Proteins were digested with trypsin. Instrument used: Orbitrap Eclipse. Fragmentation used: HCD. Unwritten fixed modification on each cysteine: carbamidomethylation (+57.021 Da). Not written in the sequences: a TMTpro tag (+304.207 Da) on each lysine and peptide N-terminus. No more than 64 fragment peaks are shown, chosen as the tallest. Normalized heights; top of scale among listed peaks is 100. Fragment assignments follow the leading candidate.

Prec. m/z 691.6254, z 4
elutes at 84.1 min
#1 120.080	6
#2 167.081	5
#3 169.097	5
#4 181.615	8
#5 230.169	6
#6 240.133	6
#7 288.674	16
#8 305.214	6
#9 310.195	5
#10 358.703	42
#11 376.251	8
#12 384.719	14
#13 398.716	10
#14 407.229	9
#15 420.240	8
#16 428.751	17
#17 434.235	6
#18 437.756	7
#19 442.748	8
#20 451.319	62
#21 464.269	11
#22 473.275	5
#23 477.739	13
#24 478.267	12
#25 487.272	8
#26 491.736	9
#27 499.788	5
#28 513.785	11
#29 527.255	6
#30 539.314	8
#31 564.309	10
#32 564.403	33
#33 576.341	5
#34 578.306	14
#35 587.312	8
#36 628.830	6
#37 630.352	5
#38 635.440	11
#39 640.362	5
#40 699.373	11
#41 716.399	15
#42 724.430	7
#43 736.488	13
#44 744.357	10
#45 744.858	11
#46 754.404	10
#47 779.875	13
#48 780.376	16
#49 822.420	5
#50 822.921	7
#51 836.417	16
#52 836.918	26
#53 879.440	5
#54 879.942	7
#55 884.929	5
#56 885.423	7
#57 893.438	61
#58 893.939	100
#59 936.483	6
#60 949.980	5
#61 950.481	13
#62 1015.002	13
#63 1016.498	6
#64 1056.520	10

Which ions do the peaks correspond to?
120.080	imm. F
305.214	intact tag
376.251	b1+
451.319	y1+
539.314	b2+
564.403	y2+
635.440	y3+
640.362	b3+
736.488	y4+
744.357	b10++
744.858	b10++ 13C
754.404	b4+
779.875	b11++
780.376	b11++ 13C
836.417	b12++
836.918	b12++ 13C
884.929	b13-NH3++
885.423	b13-NH3++ 13C
893.438	b13++
893.939	b13++ 13C
949.980	b14++
1016.498	b6+
1056.520	b16-NH3++

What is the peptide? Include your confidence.
AYTNFDAERDALNIETAIK
Assignment confidence: very strong